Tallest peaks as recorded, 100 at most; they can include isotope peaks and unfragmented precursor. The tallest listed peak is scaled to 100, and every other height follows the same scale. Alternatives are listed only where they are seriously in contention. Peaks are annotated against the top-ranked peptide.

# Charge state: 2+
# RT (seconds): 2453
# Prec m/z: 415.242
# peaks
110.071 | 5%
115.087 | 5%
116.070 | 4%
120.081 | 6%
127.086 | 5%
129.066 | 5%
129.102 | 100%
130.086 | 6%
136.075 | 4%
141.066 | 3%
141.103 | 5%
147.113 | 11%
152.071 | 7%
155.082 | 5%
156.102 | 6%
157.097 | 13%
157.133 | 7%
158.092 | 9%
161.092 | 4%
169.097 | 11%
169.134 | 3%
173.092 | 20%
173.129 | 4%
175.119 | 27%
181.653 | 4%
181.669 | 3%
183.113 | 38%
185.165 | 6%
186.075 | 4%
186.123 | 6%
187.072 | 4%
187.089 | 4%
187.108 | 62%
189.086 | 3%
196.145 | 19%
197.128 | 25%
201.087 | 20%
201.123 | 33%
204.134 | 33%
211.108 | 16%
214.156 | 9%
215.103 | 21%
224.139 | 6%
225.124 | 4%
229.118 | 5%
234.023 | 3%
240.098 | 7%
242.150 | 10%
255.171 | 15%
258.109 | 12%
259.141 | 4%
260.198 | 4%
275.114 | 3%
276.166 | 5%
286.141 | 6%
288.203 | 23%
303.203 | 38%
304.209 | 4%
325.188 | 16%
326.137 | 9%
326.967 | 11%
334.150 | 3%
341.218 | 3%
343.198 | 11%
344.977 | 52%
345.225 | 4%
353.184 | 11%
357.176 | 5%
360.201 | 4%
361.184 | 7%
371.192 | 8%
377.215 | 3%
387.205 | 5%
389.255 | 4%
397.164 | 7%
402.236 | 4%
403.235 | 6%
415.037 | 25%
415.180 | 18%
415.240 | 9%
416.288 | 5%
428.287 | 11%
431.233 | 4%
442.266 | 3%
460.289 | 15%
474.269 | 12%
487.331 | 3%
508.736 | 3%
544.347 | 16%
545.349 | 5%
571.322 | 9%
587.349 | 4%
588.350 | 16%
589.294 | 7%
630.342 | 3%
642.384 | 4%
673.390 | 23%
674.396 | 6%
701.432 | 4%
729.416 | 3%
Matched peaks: 147.113: y1, 204.134: y2, 303.203: y3, 487.331: y5, 544.347: y6, 673.390: y7, 157.097: b2, 286.141: b3, 130.086: y1-NH3, 186.123: y2-H2O, 187.108: y2-NH3, 129.102: a2, 240.098: internal-EGA-H2O, 242.150: internal-GAI, 258.109: internal-EGA, 341.218: internal-GAIV, 371.192: internal-EGAI, 304.209: y3 13C, 545.349: y6 13C, 674.396: y7 13C
Match: GVEGAIVGK (99%)
Calculated mass: 828.4705 Da
Backbone bonds with an ion: 6 of 8
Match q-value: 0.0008
Further peaks fit a co-eluting peptide: NELLADR, charge 2, m/z 415.72; its peaks: 175.119: y1, 357.176: b3, 361.184: y3, 474.269: y4, 587.349: y5

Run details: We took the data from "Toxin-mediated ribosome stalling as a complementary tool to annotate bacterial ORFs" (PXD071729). The sample was obtained from Mycobacterium tuberculosis H37Rv. Digestion of the proteins employed trypsin. The instrument used was Orbitrap Eclipse.